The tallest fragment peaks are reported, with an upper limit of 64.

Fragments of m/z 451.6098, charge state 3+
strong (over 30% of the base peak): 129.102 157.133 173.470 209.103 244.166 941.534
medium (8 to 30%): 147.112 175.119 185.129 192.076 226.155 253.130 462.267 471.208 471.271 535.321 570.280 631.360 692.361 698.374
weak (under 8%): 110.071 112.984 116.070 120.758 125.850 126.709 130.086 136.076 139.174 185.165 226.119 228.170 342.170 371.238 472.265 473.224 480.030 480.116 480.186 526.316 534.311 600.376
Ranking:
* ALVELNGVSLIPK 90%
Modified residues: none
Formula: C62H109N15O18
Calculated mass: 1351.8075 Da
Intensity explained: 45%
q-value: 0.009
From protein: General transcription factor II-I repeat domain-containing protein 1 (GTF2IRD1, Q9UHL9)
Protein's organism: Homo sapiens
Neutral mass: 1351.808 Da
Marked peaks: {"244.166": "y2", "129.102": "y1-H2O", "157.133": "a2", "226.155": "y2-H2O", "147.112": "y1", "535.321": "y10^2+", "185.129": "b2", "526.316": "b5", "130.086": "y1-NH3"}

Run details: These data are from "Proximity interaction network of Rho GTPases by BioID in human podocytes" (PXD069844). The sample was obtained from Homo sapiens. Recorded for this sample: material: immortalized podocytes, streptavidin pulldown. Digestion was done with trypsin. Acquisition was done on Orbitrap Fusion.